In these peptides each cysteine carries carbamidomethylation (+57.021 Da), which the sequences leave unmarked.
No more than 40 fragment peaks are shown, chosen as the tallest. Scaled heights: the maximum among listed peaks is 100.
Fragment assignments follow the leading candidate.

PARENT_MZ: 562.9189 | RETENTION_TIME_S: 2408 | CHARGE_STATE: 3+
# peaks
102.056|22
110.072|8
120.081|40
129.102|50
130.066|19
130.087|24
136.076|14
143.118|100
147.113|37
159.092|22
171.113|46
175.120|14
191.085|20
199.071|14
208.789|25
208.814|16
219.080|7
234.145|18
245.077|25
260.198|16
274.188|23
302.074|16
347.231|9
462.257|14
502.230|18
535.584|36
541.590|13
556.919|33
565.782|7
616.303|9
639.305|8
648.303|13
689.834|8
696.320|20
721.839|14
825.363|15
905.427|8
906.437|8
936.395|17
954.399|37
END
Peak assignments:
147.113,y1 +K
648.303,y10 2+
721.839,y11 2+ +F
245.077,b2 +ED
906.437,b7
129.102,y1-H2O
130.087,y1-NH3
616.303,y10-CH4SO 2+
639.305,y10-H2O 2+
502.230,b8-H2O 2+
102.056,a1
556.919,precursor-H2O 3+
120.081,imm. F
159.092,imm. W
Matches:
#1 EDFTKREDGEWM[Oxidation]K (confidence 90%)
Calculated mass: 1685.7355 Da
Explained intensity: 37%
Cleavages seen: 4 of 12
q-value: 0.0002
Protein match: Succinate dehydrogenase [ubiquinone] flavoprotein subunit 1, mitochondrial (SDH1-1, O82663)

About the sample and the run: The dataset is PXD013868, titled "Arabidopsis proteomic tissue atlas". Species: Arabidopsis thaliana. Peptides were produced with trypsin as the protease. Data were collected with HCD fragmentation on Q Exactive HF.